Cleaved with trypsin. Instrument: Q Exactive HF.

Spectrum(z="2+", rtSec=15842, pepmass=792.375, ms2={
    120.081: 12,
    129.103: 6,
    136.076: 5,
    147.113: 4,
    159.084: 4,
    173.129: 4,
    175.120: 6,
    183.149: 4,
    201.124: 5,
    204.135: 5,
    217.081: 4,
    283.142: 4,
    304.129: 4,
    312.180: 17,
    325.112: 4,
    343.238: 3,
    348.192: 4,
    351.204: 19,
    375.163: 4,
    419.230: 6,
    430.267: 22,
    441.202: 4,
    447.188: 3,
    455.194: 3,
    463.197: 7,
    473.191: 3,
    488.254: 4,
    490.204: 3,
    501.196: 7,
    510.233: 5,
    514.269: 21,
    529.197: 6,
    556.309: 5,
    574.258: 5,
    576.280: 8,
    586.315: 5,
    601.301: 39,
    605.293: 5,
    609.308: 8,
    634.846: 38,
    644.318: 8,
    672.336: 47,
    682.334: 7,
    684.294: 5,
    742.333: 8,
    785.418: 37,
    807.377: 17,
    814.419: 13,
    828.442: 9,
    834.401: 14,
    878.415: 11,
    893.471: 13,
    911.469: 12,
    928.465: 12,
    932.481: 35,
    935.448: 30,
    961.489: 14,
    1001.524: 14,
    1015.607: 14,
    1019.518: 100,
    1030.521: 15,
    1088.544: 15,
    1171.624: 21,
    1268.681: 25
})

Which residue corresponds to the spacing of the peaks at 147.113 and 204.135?
Difference 57.022, in line with glycine (G) (residue mass 57.021).

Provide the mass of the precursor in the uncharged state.
The m/z less the proton mass (1.00728), all multiplied by 2, is 1582.735 Da.

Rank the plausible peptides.
GSTDGFSFIASYFGK
Chance of being right: 99%

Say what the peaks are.
* 120.081 = imm F
* 129.103 = y1-H2O
* 136.076 = imm Y
* 147.113 = y1
* 204.135 = y2
* 217.081 = int TD
* 348.192 = int SFI
* 351.204 = y3
* 419.230 = int SFIA
* 455.194 = int SYFG
* 514.269 = y4
* 601.301 = y5
* 672.336 = y6
* 785.418 = y7
* 932.481 = y8
* 1001.524 = y9-H2O
* 1019.518 = y9

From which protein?
Vacuolar protein sorting 11 carboxy-terminal protein (TGVEG_230220, V4ZUI3, Toxoplasma gondii), residues 1104 to 1118; number of other genes with the same peptide: 1.

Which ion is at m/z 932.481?
You are looking at y8 at m/z 932.481, which corresponds to the last 8 residues (FIASYFGK), charge 1+.

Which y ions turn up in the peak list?
y1, y2, y3, y4, y5, y6, y7, y8 and y9.

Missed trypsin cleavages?
Missed sites: 0.